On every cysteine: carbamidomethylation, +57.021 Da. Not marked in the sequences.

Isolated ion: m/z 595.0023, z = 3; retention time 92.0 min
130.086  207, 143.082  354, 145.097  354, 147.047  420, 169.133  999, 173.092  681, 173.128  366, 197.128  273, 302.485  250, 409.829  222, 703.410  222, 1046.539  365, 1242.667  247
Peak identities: y1-NH3+ at 130.09 | b2+ at 143.08 | y6+ at 703.41 | y9+ at 1046.54 | y11+ at 1242.67
Peptide call: AATALLPVLDDLSRAEK
Chance of being right: 90%
Competing matches: none in contention
Molecular formula: C78H135N21O26
Monoisotopic mass: 1781.9887 Da
Error: -2.0 ppm
Observed mass: 1781.985 Da
Order not shown by the fragments: T3-L6, P7-V8, L9-D11, L12-K17

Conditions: The sample under study is from Microbacterium sp. LEw-1055. Sample conditions: strain: Viu22. Protease used: trypsin. Data were collected on Q Exactive HF.